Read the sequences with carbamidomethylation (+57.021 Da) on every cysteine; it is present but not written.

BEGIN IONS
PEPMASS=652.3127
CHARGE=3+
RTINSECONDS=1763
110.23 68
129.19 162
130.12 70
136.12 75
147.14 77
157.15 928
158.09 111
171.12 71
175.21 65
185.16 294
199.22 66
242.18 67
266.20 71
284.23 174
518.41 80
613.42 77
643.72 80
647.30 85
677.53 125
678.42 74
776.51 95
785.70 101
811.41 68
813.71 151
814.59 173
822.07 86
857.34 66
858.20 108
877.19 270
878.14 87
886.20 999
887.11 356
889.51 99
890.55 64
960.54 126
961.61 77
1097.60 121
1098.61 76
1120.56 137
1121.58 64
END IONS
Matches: {"AIGSGSEGAQHALEEAYHK": "confident"}
Modifications: none | Formula: C83H127N25O30 | Error: -0.9 ppm | Matched intensity: 74% | Protein's organism: Exaiptasia diaphana | Measured neutral mass: 1953.916 Da | Stretches of unproven order: A1-I2, S6-E7, G8-A9, L13-E14, A16-Y17
Fragment assignments:
- H immonium, 110.23
- y1-H2O, 129.19
- Y immonium, 136.12
- y1, 147.14
- a2, 157.15
- b2, 185.16
- b3, 242.18
- y2-H2O, 266.20
- y2, 284.23
- y4, 518.41
- y10^2+, 613.42
- y5, 647.30
- y12^2+, 677.53
- y6 or y14-H2O^2+, 776.51
- y14^2+, 785.70
- y15^2+, 813.71
- y16^2+, 857.34
- y17-H2O^2+, 877.19
- y17^2+, 886.20
- y7, 889.51
- y7 13C, 890.55
- y8, 960.54
- y8 13C, 961.61
- y9, 1097.60
- y9 13C, 1098.61

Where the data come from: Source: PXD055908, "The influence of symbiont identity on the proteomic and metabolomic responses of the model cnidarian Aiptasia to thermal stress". Species: Exaiptasia diaphana. Digest: trypsin. Instrument: Orbitrap Fusion Lumos; fragmentation: HCD. The fragment scans are low resolution (about ±0.5 m/z).